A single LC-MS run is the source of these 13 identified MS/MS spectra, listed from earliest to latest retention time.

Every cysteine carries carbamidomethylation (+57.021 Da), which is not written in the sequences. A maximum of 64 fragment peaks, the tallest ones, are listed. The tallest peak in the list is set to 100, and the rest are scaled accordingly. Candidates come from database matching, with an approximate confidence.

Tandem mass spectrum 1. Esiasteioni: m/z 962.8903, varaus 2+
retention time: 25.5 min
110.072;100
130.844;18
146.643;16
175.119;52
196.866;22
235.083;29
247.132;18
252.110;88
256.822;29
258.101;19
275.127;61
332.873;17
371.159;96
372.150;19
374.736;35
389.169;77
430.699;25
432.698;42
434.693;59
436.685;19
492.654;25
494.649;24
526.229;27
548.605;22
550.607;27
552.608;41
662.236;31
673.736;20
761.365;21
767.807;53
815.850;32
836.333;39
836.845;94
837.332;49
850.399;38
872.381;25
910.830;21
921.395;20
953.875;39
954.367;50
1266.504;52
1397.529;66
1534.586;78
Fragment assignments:
y1 175.12
y6 761.37
y7 921.40
y10 1266.50
y12++ 767.81
y13++ 836.33
b2 252.11
b3 389.17
b4 526.23
b2-NH3 235.08
b3-H2O 371.16
HH-CO internal 247.13
HH internal 275.13
imm(H) 110.07
Best candidate: NHHHMGCQCPECSLR picked at isotope +2 99%
Modifications: only the fixed ones | Matched intensity: 42% | Bonds covered: 7 of 14 | From protein: Uncharacterized protein (CAALFM_C200760CA, Q5AD19) | Protein positions: 63-77

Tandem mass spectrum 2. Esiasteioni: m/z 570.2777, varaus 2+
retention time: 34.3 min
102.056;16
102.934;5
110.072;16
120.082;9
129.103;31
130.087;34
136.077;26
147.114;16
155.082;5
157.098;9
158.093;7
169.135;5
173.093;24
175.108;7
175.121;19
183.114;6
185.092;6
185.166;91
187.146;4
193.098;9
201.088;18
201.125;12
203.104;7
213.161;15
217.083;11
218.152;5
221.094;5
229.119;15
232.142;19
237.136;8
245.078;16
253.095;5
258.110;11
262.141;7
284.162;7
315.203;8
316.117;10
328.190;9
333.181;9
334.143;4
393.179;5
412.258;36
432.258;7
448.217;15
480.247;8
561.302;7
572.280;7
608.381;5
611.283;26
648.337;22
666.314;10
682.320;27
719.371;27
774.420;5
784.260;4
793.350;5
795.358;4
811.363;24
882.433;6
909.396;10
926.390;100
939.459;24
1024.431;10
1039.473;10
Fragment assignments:
y1 175.12
y2 232.14
y4 448.22
y5 611.28
y6 682.32
y7 811.36
y8 926.39
y9 1039.47
b2 213.16
b3 328.19
y1-NH3 158.09
y7-H2O 793.35
a2 185.17
EA-CO internal 173.09
EA internal 201.09
ID-CO internal 201.13
SE internal 217.08
ID internal 229.12
DE internal 245.08
DEA internal 316.12
imm(E) 102.06
imm(Y) 136.08
Best candidate: VIDEAYSEGR picked at isotope +1 99%
Modifications: none | Matched intensity: 54% | Bonds covered: 8 of 9 | From protein: Uncharacterized protein (CAALFM_C111200WA, A0A1D8PF42) | Protein positions: 46-55

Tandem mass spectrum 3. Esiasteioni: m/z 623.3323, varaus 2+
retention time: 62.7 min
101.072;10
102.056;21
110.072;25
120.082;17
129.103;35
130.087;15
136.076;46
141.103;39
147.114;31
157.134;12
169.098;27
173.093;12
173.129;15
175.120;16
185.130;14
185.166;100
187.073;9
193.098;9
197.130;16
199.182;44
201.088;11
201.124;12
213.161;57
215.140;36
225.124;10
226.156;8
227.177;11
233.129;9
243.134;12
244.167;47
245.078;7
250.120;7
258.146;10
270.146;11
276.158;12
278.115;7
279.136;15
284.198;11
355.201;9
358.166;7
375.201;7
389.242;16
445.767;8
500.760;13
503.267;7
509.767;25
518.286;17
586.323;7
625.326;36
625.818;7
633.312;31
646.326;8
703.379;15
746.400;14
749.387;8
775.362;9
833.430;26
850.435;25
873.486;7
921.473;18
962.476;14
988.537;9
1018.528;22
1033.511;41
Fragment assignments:
y1 147.11
y3 375.20
y4 503.27
y6 703.38
y8 873.49
b2 243.13
y1-H2O 129.10
y1-NH3 130.09
b2-H2O 225.12
a1 102.06
a2 215.14
imm(Q) 101.07
Best candidate: ELEGLSLQNNK picked at isotope +1 85%
Modifications: none | Matched intensity: 17% | Bonds covered: 6 of 10 | From protein: Translation initiation factor eIF5 (TIF5, A0A1D8PNF5) | Protein positions: 250-260

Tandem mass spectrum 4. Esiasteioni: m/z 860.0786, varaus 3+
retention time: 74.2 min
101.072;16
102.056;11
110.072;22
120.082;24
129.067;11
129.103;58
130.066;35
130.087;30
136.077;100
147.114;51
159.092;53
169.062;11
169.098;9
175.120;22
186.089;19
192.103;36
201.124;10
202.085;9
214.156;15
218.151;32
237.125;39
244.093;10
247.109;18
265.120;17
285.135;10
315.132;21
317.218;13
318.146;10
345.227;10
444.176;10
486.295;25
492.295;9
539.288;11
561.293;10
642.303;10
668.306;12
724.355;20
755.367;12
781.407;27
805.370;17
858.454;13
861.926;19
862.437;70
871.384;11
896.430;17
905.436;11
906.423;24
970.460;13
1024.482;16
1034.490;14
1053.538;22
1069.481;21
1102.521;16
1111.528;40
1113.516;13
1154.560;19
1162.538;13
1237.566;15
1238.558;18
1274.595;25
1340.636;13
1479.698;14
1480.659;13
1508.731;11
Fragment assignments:
y1 147.11
y2 218.15
y3 317.22
y5 561.29
y6 724.36
y9 1053.54
y10 1154.56
y11 1340.64
y13 1508.73
b2 265.12
b8 906.42
b9 1069.48
b11 1237.57
y1-H2O 129.10
y1-NH3 130.09
y2-NH3 201.12
b2-H2O 247.11
b3-H2O 318.15
a2 237.13
AG internal 129.07
PA internal 169.10
GQ internal 186.09
SN internal 202.09
HF internal 285.14
imm(Q) 101.07
imm(E) 102.06
imm(H) 110.07
imm(F) 120.08
imm(Y) 136.08
imm(W) 159.09
Best candidate: YTAGQTHFYPAWTSNKYEDVAK picked at isotope +1 99%
Modifications: none | Matched intensity: 53% | Bonds covered: 11 of 21 | From protein: Protein transport protein SEC24 (SEC24, Q5AQ76) | Protein positions: 512-533

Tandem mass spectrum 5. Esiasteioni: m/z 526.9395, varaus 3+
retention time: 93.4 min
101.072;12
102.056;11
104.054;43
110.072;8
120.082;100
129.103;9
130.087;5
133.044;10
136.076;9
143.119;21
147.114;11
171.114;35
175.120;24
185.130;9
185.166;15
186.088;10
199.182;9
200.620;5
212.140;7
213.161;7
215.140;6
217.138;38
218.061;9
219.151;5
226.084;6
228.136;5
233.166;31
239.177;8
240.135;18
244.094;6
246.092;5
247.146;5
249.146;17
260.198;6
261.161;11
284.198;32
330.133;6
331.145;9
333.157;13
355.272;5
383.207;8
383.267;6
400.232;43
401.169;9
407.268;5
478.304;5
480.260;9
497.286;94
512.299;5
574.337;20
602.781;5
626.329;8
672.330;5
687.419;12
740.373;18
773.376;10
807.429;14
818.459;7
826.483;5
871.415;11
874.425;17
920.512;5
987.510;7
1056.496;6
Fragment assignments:
y1 175.12
y4 512.30
y5 672.33
y6 773.38
y7 874.43
y8 987.51
y10++ 602.78
b2 261.16
a2 233.17
LLG internal 284.20
LGC internal 331.15
imm(H) 110.07
imm(F) 120.08
imm(C(cam)) 133.04
Best candidate: FLLGCLTTCHSLR picked at isotope +1 98%
Modifications: only the fixed ones | Matched intensity: 29% | Bonds covered: 8 of 12 | From protein: Cation-transporting ATPase (CAALFM_C202490CA, A0A1D8PGL4) | Protein positions: 757-769

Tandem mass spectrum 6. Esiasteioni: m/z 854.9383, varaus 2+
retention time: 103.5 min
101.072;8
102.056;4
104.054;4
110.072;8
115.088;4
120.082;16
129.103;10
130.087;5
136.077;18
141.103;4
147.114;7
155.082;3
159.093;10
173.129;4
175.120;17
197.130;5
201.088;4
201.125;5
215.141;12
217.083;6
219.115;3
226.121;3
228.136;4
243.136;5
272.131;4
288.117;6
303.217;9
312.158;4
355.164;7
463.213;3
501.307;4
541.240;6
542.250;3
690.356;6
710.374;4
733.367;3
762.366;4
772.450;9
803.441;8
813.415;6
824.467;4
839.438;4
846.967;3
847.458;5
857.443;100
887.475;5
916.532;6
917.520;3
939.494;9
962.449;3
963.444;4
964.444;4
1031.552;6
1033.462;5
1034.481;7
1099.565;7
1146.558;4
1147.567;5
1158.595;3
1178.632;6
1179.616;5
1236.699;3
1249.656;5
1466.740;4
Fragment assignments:
y1 175.12
y2 303.22
y6 690.36
y7 803.44
y8 916.53
y9 1031.55
y10 1178.63
y11 1249.66
y13++ 733.37
b2 243.14
b3-H2O 312.16
a1 102.06
a2 215.14
imm(F) 120.08
Best candidate: EISEAFDILSNADKR picked at isotope +1 99%
Modifications: none | Matched intensity: 23% | Bonds covered: 9 of 14 | From protein: Type II HSP40 co-chaperone (SIS1, Q59V92) | Protein positions: 47-61

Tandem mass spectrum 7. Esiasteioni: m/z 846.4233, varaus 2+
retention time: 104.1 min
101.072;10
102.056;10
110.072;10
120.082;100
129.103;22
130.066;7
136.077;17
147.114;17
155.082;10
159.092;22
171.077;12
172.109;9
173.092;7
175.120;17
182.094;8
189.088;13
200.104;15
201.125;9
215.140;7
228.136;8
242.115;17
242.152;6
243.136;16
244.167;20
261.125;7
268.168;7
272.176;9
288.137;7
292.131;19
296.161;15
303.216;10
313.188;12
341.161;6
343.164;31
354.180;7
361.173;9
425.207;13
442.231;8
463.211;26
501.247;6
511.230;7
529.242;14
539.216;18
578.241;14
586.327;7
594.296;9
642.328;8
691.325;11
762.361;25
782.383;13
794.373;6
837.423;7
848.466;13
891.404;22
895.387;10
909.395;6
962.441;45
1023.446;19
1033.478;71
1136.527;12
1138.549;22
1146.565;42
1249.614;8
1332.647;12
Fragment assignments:
y1 147.11
y5 594.30
y7 794.37
y8 909.40
y9 1023.45
y10 1136.53
y11 1249.61
b2 200.10
b3 313.19
b4 442.23
y1-H2O 129.10
b2-H2O 182.09
b3-NH3 296.16
b4-NH3 425.21
a1 101.07
a2 172.11
LND internal 343.16
imm(E) 102.06
imm(F) 120.08
Best candidate: QALELLNDAEFNGEK picked at isotope +1 99%
Modifications: none | Matched intensity: 33% | Bonds covered: 9 of 14 | From protein: mRNA-binding protein (NPL3, A0A1D8PFV4) | Protein positions: 57-71

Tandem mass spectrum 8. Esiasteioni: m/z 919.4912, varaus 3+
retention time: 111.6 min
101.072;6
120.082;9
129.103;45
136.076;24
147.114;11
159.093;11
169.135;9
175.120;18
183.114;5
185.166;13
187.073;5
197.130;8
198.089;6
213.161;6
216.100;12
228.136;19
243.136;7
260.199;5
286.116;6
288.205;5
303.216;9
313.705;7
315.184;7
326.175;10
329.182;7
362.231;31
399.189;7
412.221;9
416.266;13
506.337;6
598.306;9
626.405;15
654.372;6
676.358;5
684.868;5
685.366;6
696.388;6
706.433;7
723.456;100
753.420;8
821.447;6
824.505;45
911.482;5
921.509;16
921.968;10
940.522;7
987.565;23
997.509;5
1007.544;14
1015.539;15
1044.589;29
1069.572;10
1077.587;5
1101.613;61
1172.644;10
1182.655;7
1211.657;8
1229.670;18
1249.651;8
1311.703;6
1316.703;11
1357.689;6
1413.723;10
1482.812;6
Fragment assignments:
y1 175.12
y2 288.21
y4 416.27
y6 626.41
y6++ 313.71
y7 723.46
y7++ 362.23
y8 824.51
y9 987.57
y10 1044.59
y11 1101.61
y12 1172.64
y13 1229.67
y14 1316.70
b2 228.14
b3 329.18
b8 940.52
b9 1069.57
b10 1182.66
b11 1311.70
b12++ 684.87
y7-NH3 706.43
y13-H2O 1211.66
y15-H2O++ 685.37
b4-H2O 412.22
b5-H2O 598.31
b12-NH3++ 676.36
PV-CO internal 169.14
EG internal 187.07
PV internal 197.13
NT-H2O internal 198.09
NT internal 216.10
EL internal 243.14
WK internal 315.18
PVE internal 326.18
imm(Y) 136.08
imm(W) 159.09
Best candidate: INTTWKPVELEGASGAGGYTPPIGAIR picked at isotope +1 99%
Modifications: none | Matched intensity: 70% | Bonds covered: 19 of 26 | From protein: Tricalbin (TCB1, A0A1D8PEY6) | Protein positions: 669-695

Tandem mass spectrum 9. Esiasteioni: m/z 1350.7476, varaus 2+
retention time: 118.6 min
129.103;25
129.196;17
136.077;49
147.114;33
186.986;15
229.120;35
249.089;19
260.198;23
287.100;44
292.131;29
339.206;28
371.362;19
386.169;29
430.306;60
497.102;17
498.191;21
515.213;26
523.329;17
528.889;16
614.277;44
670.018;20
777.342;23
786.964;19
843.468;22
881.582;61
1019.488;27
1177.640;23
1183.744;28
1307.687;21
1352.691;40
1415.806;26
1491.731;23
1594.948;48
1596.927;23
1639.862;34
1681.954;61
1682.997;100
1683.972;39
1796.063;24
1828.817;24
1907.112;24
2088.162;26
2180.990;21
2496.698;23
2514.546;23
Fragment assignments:
y1 147.11
y2 260.20
y4 430.31
y8 881.58
y11 1183.74
y15 1594.95
b3 287.10
b4 386.17
b5 515.21
b6 614.28
b7 777.34
y1-H2O 129.10
b5-NH3 498.19
VE internal 229.12
YQ internal 292.13
PQL internal 339.21
PQLIA internal 523.33
imm(Y) 136.08
Best candidate: GNDVEVYQISPSNLSSKPQLIAVLK picked at isotope +1 90%; GNDVEVYQISPSN(+0.98)LSSKPQLIAVLK 5%
A deamidated peptide is hard to tell from a heavier isotope of the unmodified one.
Modifications: none | Matched intensity: 45% | Bonds covered: 11 of 24 | From protein: Actin-related protein 2/3 complex subunit (ARC40, A0A1D8PT60) | Protein positions: 32-56

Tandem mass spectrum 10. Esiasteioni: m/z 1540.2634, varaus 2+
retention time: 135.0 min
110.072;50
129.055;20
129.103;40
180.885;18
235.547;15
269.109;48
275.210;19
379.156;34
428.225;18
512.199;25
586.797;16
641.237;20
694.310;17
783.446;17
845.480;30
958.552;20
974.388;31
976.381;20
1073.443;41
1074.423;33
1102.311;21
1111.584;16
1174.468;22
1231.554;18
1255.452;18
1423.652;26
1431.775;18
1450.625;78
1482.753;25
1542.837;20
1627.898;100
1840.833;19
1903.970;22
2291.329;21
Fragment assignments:
y2 275.21
y7 845.48
y8 958.55
y13 1431.78
y15 1627.90
b2 269.11
b4 512.20
b5 641.24
b8 974.39
b9 1073.44
b10 1174.47
b12 1450.63
y1-H2O 129.10
b3-H2O 379.16
imm(H) 110.07
Best candidate: HMQDEGFEVTYLPVSSEGLINLDDLKK picked at isotope +2 90%
Modifications: none | Matched intensity: 60% | Bonds covered: 11 of 26 | From protein: Cysteine desulfurase, mitochondrial (NFS1, P87185) | Protein positions: 195-221

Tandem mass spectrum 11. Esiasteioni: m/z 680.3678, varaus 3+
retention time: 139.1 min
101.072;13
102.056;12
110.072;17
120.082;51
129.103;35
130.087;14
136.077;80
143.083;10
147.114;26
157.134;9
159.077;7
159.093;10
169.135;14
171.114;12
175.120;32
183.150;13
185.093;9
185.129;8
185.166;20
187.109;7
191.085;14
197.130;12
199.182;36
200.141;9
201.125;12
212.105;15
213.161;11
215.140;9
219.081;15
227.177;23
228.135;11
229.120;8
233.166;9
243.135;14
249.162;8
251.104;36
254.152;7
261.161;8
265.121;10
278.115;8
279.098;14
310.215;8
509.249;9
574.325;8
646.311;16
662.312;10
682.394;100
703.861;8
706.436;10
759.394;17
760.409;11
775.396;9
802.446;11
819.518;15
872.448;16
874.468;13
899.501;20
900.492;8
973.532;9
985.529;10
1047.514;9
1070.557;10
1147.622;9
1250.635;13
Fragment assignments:
y1 175.12
y4 509.25
y5 646.31
y6 759.39
y8 973.53
y10 1250.64
y12++ 703.86
y13++ 760.41
b2 227.18
a2 199.18
imm(E) 102.06
imm(H) 110.07
imm(Y) 136.08
Best candidate: ILEYLGVYNTILHYGNR picked at isotope +1 99%
Modifications: none | Matched intensity: 27% | Bonds covered: 9 of 16 | From protein: Methylenetetrahydrofolate dehydrogenase [NAD(+)] (CAALFM_C404720WA, A0A1D8PM44) | Protein positions: 154-170

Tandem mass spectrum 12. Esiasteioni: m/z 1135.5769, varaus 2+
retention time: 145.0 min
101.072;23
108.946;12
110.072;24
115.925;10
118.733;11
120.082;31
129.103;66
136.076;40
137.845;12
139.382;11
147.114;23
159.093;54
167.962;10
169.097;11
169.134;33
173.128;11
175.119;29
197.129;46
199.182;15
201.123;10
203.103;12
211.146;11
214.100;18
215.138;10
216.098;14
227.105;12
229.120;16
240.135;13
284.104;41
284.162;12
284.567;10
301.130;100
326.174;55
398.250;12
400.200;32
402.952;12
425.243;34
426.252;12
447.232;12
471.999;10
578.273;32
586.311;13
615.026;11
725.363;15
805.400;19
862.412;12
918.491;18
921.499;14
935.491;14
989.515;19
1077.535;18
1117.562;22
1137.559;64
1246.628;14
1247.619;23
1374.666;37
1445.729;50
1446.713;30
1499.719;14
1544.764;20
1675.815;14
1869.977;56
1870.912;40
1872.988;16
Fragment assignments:
y1 175.12
y4 447.23
y5 578.27
y7 805.40
y8 918.49
y9 989.52
y10 1117.56
y11 1246.63
y12 1374.67
y13 1445.73
y14 1544.76
y17 1869.98
y17++ 935.49
b2 301.13
b3 400.20
b6 725.36
b2-NH3 284.10
b13-H2O 1446.71
VP-CO internal 169.13
VP internal 197.13
VE-CO internal 201.12
VE internal 229.12
PVE internal 326.17
VPVE internal 425.24
imm(Q) 101.07
imm(W) 159.09
Best candidate: WNVPVEVAQEQALNLMNASR picked at isotope +1 99%
Modifications: none | Matched intensity: 55% | Bonds covered: 13 of 19 | From protein: Ribosome-releasing factor 2, mitochondrial (MEF2, Q5AAV3) | Protein positions: 644-663

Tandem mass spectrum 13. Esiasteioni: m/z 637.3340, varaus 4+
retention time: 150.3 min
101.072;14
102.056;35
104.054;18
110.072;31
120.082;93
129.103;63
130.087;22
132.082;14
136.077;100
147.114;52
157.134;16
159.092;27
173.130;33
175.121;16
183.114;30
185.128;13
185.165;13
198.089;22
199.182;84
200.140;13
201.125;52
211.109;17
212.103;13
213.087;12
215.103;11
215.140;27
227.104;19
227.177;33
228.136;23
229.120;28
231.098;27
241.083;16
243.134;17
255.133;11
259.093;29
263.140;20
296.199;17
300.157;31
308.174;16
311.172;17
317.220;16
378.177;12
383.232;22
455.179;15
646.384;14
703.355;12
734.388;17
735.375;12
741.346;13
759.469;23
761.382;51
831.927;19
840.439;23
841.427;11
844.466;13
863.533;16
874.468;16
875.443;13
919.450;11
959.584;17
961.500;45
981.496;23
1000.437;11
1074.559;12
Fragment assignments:
y1 147.11
y3 317.22
y14++ 831.93
y17++ 981.50
b2 227.18
y1-H2O 129.10
y1-NH3 130.09
a2 199.18
DAI internal 300.16
IGH internal 308.17
imm(E) 102.06
imm(M) 104.05
imm(H) 110.07
imm(Y) 136.08
Best candidate: LLEEVDAIGHLINKEEMMYGIK picked at isotope +1 90%
Modifications: none | Matched intensity: 34% | Bonds covered: 5 of 21 | From protein: Proteasome regulatory particle lid subunit (RPN5, A0A1D8PP77) | Protein positions: 434-455

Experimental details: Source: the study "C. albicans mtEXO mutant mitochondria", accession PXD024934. Sample origin: Candida albicans. The study examines how loss of the main mitochondrial RNA-degrading complex (mtEXO) changes the mitochondrial proteome of Candida albicans. Proteins from mitochondria isolated from mutant and control strains were compared by LC-MS/MS. Recorded for this sample: material: isolated mitochondria; extract: FASP trypsin digest. Protease: trypsin. Acquisition details: instrument LTQ Orbitrap Elite, fragmentation HCD.